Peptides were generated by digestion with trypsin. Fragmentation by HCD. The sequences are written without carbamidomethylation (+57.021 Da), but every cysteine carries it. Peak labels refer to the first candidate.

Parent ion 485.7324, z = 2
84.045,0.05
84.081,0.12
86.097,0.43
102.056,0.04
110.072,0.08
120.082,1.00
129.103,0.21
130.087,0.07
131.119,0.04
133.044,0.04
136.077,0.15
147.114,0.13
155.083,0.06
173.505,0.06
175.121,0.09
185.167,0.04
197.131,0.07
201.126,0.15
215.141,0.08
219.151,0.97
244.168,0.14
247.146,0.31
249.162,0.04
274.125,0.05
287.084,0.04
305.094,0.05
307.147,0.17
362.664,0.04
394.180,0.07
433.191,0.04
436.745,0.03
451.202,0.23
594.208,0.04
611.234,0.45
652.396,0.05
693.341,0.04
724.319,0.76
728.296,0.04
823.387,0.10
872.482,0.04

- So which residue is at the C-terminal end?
  Lysine (K).

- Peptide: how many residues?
  The peptide has 8 residues.

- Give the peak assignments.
  147.11 y1; 307.15 y2; 394.18 y3; 451.20 y4; 611.23 y5; 724.32 y6; 362.66 y6 2+; 823.39 y7; 247.15 b2; 129.10 y1-H2O; 130.09 y1-NH3; 433.19 y4-H2O; 594.21 y5-NH3; 219.15 a2; 274.13 int. LC; 287.08 int. CGS-H2O; 305.09 int. CGS; 84.08 imm K-NH3; 86.10 imm L/I; 120.08 imm F; 133.04 imm C(cam)

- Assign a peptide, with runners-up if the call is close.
  1. FVLCGSCK (0.99)